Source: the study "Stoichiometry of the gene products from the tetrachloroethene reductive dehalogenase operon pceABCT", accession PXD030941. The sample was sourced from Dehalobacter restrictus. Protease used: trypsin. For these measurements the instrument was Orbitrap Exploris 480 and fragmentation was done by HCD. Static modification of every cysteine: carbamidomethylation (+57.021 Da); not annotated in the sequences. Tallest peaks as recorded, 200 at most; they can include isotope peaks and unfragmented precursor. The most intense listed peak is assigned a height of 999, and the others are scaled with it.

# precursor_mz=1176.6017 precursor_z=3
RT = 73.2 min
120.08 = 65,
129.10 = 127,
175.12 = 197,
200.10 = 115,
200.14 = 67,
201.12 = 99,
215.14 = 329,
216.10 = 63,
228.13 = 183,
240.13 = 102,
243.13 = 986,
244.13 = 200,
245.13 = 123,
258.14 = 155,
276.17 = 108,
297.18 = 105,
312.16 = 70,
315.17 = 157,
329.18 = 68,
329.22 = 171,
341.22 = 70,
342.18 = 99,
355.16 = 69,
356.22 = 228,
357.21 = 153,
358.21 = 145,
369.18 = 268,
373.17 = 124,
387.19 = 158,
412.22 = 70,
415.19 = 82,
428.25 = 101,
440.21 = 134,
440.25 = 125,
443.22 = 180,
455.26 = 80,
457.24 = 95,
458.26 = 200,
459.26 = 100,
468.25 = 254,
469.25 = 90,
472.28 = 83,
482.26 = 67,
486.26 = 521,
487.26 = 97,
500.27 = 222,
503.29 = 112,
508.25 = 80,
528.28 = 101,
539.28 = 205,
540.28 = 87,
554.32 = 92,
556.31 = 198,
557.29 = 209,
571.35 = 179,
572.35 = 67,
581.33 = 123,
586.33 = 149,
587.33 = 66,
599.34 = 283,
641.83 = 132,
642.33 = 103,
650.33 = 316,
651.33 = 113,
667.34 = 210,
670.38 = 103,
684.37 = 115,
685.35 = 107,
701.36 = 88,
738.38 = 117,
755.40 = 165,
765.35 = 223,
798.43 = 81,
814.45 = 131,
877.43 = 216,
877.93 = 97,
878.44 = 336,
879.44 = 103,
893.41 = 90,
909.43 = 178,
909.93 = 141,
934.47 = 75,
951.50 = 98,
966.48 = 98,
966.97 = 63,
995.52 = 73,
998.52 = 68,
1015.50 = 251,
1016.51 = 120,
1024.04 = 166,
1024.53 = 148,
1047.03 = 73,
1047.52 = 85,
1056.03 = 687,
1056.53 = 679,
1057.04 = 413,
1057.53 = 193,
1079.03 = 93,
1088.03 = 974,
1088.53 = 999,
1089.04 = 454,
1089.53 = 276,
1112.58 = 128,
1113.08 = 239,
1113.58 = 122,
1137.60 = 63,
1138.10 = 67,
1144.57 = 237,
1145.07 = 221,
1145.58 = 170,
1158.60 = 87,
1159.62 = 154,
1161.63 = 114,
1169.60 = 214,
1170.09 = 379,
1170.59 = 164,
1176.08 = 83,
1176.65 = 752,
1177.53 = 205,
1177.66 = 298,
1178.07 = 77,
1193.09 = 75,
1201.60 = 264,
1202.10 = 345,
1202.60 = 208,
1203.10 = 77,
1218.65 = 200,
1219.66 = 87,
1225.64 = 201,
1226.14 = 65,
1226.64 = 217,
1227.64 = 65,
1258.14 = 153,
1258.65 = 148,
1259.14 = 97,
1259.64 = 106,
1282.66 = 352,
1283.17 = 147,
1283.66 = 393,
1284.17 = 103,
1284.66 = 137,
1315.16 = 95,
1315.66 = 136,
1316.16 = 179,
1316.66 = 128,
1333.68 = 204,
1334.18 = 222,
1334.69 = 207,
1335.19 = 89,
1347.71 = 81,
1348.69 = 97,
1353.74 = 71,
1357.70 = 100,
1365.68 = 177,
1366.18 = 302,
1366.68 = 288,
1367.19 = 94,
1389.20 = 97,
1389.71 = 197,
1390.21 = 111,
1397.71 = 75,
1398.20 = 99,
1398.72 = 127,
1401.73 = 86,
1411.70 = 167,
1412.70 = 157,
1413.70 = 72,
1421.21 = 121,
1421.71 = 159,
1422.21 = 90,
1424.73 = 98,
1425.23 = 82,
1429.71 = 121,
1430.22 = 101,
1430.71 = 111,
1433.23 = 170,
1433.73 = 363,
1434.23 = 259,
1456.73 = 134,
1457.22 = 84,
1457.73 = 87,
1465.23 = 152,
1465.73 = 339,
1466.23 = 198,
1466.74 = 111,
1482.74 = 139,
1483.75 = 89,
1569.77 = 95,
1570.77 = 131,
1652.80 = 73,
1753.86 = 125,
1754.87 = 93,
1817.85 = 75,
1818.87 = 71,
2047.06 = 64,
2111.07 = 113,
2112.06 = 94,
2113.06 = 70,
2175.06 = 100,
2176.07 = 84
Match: IELSGVAQTNINLPFITM[Oxidation]SAEGPLHLDM[Oxidation]NITR
Confidence: firm
Mods: oxidation on M18 and oxidation on M28
Calculated monoisotopic mass: 3526.7800 Da
Precursor error: +0.9 ppm
Bonds covered: 24 of 31
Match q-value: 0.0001
From protein: Chaperone protein DnaK (dnaK, A0A857DFR9)
Position in protein: 242-273
Species: Dehalobacter restrictus
Stretches of unproven order: I1-E2, S4-G5, P14-I16, T17-M18, P23-L24, N29-I30
Ions assigned: Imm-F at 120.08, y1 at 175.12, int. AQ at 200.10, int. NI-CO at 200.14, int. LS at 201.12, a2 at 215.14, int. TN at 216.10, int. NI at 228.13, int. LSG-H2O at 240.13, b2 at 243.13, int. SGV at 244.13, int. PF at 245.13, int. LSG at 258.14, y2 at 276.17, int. SGVA at 315.17, int. TNI at 329.18, int. INL at 341.22, int. NIN at 342.18, int. AEGP at 355.16, b3 at 356.22, int. LSGV at 357.21, int. LPF at 358.21, int. ELSG at 387.19, int. AQTN at 415.19, int. NINL at 455.26, int. QTNI at 457.24, int. PFIT at 459.26, a5 at 472.28, b5-H2O at 482.26, b5 at 500.27, y4 at 503.29, y8²⁺ at 508.25, a6 at 571.35, a6 13C at 572.35, b6-H2O at 581.33, y5-CH4SO at 586.33, y5-CH4SO 13C at 587.33, b6 at 599.34, y11²⁺ at 641.83, y5 at 650.33, y5 13C at 651.33, b7 at 670.38, y6-CH4SO at 701.36, y6 at 765.35, b8 at 798.43, y7-CH4SO at 814.45, y16-CH4SO²⁺ at 877.43, y16-CH4SO²⁺ 13C at 877.93, y7 at 878.44, y7 13C at 879.44, y16²⁺ at 909.43, y16²⁺ 13C at 909.93, y8-CH4SO at 951.50, b10-H2O at 995.52, y8 at 1015.50, y8 13C at 1016.51, y19-CH4SO²⁺ at 1056.03, y19-CH4SO²⁺ 13C at 1056.53, y19-CH4SO²⁺ 13C2 at 1057.04, y19-CH4SO²⁺ 13C3 at 1057.53, y19-H2O²⁺ at 1079.03, y19²⁺ at 1088.03, y19²⁺ 13C at 1088.53, y19²⁺ 13C2 at 1089.04, y19²⁺ 13C3 at 1089.53, y20-CH4SO²⁺ at 1112.58, y20-CH4SO²⁺ 13C at 1113.08, y20-CH4SO²⁺ 13C2 at 1113.58, y20²⁺ at 1144.57, y20²⁺ 13C at 1145.07, y20²⁺ 13C2 at 1145.58, y21-CH4SO²⁺ at 1169.60, y21-NH3²⁺ at 1193.09, y21²⁺ at 1201.60, y21²⁺ 13C at 1202.10, y21²⁺ 13C2 at 1202.60, y21²⁺ 13C3 at 1203.10, y11-CH4SO at 1218.65, y11-CH4SO 13C at 1219.66, y10 at 1225.64, y22-CH4SO²⁺ at 1226.14, y10 13C at 1226.64, y10 13C2 at 1227.64, y22²⁺ at 1258.14, y22²⁺ 13C at 1258.65, y22²⁺ 13C2 at 1259.14, y22²⁺ 13C3 at 1259.64, y11 at 1282.66, y23-CH4SO²⁺ at 1283.17, y23-CH4SO²⁺ 13C at 1283.66, y23-CH4SO²⁺ 13C2 at 1284.17, y23-CH4SO²⁺ 13C3 at 1284.66, y23²⁺ at 1315.16, y23²⁺ 13C at 1315.66, y23²⁺ 13C2 at 1316.16, y23²⁺ 13C3 at 1316.66, y24-CH4SO²⁺ at 1333.68, y24-CH4SO²⁺ 13C at 1334.18, y24-CH4SO²⁺ 13C2 at 1334.69, y24-CH4SO²⁺ 13C3 at 1335.19, y12-CH4SO at 1347.71, b13 at 1353.74, y24²⁺ at 1365.68, y24²⁺ 13C at 1366.18, y24²⁺ 13C2 at 1366.68, y24²⁺ 13C3 at 1367.19, y25-CH4SO²⁺ at 1397.71, y25-CH4SO²⁺ 13C at 1398.20, y12 at 1411.70, y25-NH3²⁺ at 1421.21, y25-NH3²⁺ 13C at 1421.71, y25-NH3²⁺ 13C2 at 1422.21, y25²⁺ at 1429.71, y25²⁺ 13C at 1430.22, y25²⁺ 13C2 at 1430.71, y26-CH4SO²⁺ at 1433.23, y26-CH4SO²⁺ 13C at 1433.73, y26-CH4SO²⁺ 13C2 at 1434.23, y26-NH3²⁺ at 1456.73, y26-NH3²⁺ 13C at 1457.22, y26-NH3²⁺ 13C2 at 1457.73, y26²⁺ at 1465.23, y26²⁺ 13C at 1465.73, y26²⁺ 13C2 at 1466.23, y26²⁺ 13C3 at 1466.74, y13 at 1482.74, y13 13C at 1483.75, y14 at 1569.77, y14 13C at 1570.77, y15-CH4SO at 1652.80, y16-CH4SO at 1753.86, y16-CH4SO 13C at 1754.87, y16 at 1817.85, y19-CH4SO at 2111.07, y19-CH4SO 13C at 2112.06, y19-CH4SO 13C2 at 2113.06, y19 at 2175.06, y19 13C at 2176.07